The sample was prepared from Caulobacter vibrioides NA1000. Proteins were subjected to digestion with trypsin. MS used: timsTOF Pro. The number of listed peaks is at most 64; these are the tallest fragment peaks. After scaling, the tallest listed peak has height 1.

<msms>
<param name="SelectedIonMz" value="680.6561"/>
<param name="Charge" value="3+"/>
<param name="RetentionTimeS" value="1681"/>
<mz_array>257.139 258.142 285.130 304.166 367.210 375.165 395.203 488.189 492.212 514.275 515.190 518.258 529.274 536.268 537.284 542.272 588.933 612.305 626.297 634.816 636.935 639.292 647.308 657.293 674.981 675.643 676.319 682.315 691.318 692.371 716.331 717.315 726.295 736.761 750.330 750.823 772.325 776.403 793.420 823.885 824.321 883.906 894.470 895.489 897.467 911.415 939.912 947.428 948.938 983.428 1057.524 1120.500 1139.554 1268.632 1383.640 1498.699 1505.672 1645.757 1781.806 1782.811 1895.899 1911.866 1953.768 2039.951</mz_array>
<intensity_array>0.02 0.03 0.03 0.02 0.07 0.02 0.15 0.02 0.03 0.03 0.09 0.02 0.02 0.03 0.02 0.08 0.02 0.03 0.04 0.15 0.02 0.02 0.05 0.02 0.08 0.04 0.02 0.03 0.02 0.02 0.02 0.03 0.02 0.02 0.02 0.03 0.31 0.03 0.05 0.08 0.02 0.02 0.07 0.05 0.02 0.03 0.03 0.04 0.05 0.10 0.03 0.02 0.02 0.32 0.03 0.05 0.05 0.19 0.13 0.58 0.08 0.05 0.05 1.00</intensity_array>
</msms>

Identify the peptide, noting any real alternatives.
SGIHFDDPNYTTRPYEK
Confidence in the match: 99%

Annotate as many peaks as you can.
ion	m/z
b3	258.142
a4	367.210
int(PNY)	375.165
b4	395.203
b9 2+	492.212
a5	514.275
int(HFDD)	515.190
y4-H2O	518.258
y8 2+	529.274
y4	536.268
b5	542.272
y10-NH3 2+	626.297
y10 2+	634.816
b6-H2O	639.292
b6	657.293
prec-NH3 3+	674.981
y5	692.371
b7	772.325
y6-NH3	776.403
y6	793.420
y7	894.470
b16 2+	947.428
b9	983.428
y8	1057.524
y10	1268.632
y11	1383.640
y12	1498.699
y13	1645.757
y14	1782.811
y15	1895.899
prec	2039.951

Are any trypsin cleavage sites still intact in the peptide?
No, none.